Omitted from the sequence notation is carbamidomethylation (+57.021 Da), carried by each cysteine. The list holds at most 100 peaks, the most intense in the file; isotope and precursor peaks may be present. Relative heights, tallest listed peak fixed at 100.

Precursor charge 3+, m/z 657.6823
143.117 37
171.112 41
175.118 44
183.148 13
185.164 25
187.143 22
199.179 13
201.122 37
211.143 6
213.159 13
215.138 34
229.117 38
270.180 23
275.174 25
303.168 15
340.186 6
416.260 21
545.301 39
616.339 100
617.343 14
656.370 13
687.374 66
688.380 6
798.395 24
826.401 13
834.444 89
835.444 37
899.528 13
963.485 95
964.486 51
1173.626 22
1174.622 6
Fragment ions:
ion	m/z
y1 +R	175.118
y3 +QL	416.260
y4 +E	545.301
y5 +A	616.339
y6 +A	687.374
y7 +F	834.444
y8 +E	963.485
y10 +PL	1173.626
b2 +GL	171.112
b3 +V	270.180
b8	798.395
a2	143.117
int PL-CO	183.148
int LV-CO	185.164
int VE-CO	201.122
int PL	211.143
int LV	213.159
int VE	229.117
int PLE	340.186
y5 13C	617.343
y6 13C	688.380
y7 13C	835.444
y8 13C	964.486
y10 13C	1174.622
Candidate peptides:
#1 GLVEEGVNPLEFAAEQLR 90%
Bond coverage: 10 of 17 | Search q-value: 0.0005 | Order not shown by the fragments: G1-L2, E4-N8, P9-L10, Q16-L17

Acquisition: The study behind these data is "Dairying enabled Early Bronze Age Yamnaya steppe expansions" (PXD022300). Recorded for this sample: organism: Homo sapiens; material: dental calculus (ancient). Proteins were digested with trypsin. These spectra were measured on Q Exactive HF.